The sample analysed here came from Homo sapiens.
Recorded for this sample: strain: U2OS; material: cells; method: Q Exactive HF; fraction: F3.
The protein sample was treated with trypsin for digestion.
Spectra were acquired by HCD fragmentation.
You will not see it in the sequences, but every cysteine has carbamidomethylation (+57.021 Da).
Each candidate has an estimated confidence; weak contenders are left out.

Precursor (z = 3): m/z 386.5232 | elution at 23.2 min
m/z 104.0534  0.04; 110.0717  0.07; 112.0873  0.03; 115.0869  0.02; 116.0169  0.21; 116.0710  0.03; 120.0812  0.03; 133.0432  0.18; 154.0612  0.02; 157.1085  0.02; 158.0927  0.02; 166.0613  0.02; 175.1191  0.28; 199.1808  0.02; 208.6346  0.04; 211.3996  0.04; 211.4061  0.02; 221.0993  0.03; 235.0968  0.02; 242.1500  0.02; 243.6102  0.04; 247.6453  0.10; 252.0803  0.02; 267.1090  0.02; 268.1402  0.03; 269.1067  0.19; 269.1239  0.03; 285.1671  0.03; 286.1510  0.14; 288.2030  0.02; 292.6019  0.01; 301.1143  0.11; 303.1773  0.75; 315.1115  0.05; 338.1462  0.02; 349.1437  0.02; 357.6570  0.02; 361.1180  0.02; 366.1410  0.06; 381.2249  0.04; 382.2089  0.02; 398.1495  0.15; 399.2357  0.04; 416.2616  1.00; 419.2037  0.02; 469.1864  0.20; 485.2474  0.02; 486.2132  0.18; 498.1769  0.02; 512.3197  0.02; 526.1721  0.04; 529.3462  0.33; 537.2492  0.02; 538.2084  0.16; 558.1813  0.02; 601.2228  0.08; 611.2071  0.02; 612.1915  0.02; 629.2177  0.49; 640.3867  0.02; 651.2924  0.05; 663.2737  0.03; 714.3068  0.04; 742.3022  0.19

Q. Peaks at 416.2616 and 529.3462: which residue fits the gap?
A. Here the gap is 113.0846, a match for leucine or isoleucine (L/I) with its residue mass of 113.0841.

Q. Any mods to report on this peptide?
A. The answer is no.

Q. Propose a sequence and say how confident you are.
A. MHEACLLQR, very high, 99%

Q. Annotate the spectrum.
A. 104.0534 [immonium M]; 110.0717 [immonium H]; 112.0873 [immonium R-NH3]; 133.0432 [immonium C(cam)]; 157.1085 [y1-H2O]; 158.0927 [y1-NH3]; 175.1191 [y1]; 208.6346 [y3++]; 235.0968 [b4++]; 242.1500 [int. LQ]; 267.1090 [int. HE]; 269.1067 [b2]; 285.1671 [y2-H2O]; 286.1510 [y2-NH3]; 303.1773 [y2]; 315.1115 [b5++]; 338.1462 [int. HEA]; 361.1180 [int. EAC]; 398.1495 [b3]; 399.2357 [y3-NH3]; 416.2616 [y3]; 469.1864 [b4]; 498.1769 [int. HEAC]; 512.3197 [y4-NH3]; 529.3462 [y4]; 601.2228 [a5]; 611.2071 [b5-H2O]; 629.2177 [b5]; 714.3068 [a6]; 742.3022 [b6]

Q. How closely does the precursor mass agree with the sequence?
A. Error in ppm: -0.3 (calculated m/z 386.5233).

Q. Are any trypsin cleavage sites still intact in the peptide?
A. Missed sites: 0.

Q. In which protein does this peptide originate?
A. A disintegrin and metalloproteinase with thrombospondin motifs 16 (ADAMTS16, Q8TE57), residues 1038 to 1046.